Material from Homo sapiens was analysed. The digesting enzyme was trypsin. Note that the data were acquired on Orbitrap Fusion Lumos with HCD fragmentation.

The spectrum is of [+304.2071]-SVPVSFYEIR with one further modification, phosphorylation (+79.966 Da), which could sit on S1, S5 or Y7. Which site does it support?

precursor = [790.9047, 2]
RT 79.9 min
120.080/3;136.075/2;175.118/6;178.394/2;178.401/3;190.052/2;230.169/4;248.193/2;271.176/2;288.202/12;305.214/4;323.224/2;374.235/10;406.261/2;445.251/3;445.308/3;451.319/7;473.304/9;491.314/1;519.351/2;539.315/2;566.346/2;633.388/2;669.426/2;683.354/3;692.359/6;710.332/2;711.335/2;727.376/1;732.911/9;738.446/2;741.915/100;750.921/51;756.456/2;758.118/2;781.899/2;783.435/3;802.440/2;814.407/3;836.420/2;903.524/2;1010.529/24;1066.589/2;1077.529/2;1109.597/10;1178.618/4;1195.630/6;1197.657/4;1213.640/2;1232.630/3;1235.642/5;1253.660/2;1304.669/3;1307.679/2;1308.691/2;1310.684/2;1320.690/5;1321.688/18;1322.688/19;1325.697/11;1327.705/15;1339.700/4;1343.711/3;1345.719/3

Judged by y6 at 814.407, y8 at 1010.529 and y9 at 1109.597, the fit is to S1 and not to S5. The observation of y6 at 814.407, y8 at 1010.529 and y9 at 1109.597 is consistent with S1 and inconsistent with Y7. Site: S1. Peptide: [+304.2071]-S[+79.9663]VPVSFYEIR.

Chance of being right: 99%
Fragment ions: 175.118 -> y1; 288.202 -> y2; 727.376 -> y5; 814.407 -> y6; 1010.529 -> y8; 1109.597 -> y9; 271.176 -> y2-NH3; 473.304 -> b2-H3PO4; 669.426 -> b4-H3PO4; 756.456 -> b5-H3PO4; 836.420 -> b5-H2O; 903.524 -> b6-H3PO4; 1066.589 -> b7-H3PO4; 1195.630 -> b8-H3PO4; 741.915 -> precursor-H3PO4 2+; 781.899 -> precursor-H2O 2+; 120.080 -> F immonium; 136.075 -> Y immonium; 305.214 -> cleaved tag